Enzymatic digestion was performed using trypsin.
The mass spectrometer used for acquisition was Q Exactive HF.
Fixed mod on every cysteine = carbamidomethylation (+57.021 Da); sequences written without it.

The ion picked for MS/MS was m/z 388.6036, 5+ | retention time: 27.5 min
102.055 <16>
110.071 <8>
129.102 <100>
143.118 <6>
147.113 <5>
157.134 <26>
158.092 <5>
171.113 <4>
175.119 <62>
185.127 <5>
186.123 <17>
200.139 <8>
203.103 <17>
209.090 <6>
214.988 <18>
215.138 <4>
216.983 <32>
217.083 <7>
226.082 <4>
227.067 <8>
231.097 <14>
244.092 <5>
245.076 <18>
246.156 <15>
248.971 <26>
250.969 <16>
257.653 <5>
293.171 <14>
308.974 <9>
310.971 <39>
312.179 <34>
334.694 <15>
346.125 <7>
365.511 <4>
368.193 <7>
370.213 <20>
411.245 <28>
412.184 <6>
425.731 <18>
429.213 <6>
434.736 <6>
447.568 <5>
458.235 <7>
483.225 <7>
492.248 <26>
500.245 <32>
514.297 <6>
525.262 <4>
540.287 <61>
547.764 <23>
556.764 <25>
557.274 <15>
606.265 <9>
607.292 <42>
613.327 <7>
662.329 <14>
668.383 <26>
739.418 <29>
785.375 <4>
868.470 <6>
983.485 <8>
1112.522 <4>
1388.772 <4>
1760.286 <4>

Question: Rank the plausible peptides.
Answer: LAGKENITEDEAKEVHR (99%)

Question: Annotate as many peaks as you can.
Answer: 102.055 = imm(E), 110.071 = imm(H), 157.134 = a(2), 158.092 = y(1)-17, 175.119 = y(1), 185.127 = b(2), 186.123 = GK internal, 200.139 = AK internal, 203.103 = TE-28 internal, 215.138 = IT internal, 217.083 = ED-28 internal, 226.082 = EN-18 internal, 227.067 = ED-18 internal, 231.097 = TE internal, 244.092 = EN internal, 245.076 = ED internal, 312.179 = y(2), 334.694 = y(5)^2, 346.125 = TED internal, 370.213 = y(6)^2, 411.245 = y(3), 425.731 = y(7)-18^2, 434.736 = y(7)^2, 492.248 = y(8)^2, 540.287 = y(4), 547.764 = y(9)-18^2, 556.764 = y(9)^2, 607.292 = y(10)^2, 613.327 = b(6), 668.383 = y(5), 739.418 = y(6), 785.375 = y(13)^2, 868.470 = y(7), 983.485 = y(8), 1112.522 = y(9)